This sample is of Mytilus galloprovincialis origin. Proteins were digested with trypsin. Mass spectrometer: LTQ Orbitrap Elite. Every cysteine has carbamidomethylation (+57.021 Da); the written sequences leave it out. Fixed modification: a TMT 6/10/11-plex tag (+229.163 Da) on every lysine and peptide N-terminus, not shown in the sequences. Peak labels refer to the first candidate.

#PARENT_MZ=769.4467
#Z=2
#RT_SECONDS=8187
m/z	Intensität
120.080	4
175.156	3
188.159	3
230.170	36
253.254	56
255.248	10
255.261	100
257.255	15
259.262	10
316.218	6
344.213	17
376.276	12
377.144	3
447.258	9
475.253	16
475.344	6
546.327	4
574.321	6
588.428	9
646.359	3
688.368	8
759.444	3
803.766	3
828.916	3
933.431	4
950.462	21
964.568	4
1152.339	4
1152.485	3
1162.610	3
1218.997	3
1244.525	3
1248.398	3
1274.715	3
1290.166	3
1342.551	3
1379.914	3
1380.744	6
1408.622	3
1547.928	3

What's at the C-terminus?
Lysine (K)

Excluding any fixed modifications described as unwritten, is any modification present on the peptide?
No modifications to list.

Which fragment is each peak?
376.276,y1 +K
475.344,y2 +V
588.428,y3 +L
964.568,y6 +NFD
344.213,b1 +N
475.253,b2 +M
574.321,b3 +V
688.368,b4 +N
950.462,b6 +FD
1162.610,b8 +LV
933.431,b6-NH3
316.218,a1
447.258,a2
546.327,a3
377.144,internal-NFD
120.080,imm. F
230.170,cleaved tag

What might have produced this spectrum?
NMVNFDLVK
Probability correct: 99%
Could also be: none in contention

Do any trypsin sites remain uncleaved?
Missed sites: 0.

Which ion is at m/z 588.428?
m/z 588.428 is y3: the last 3 residues (LVK), charge 1+.

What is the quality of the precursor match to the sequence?
The calculated m/z equals 769.4443; accordingly, the error equals +3.2 ppm.

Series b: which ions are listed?
b1, b2, b3, b4, b6 and b8.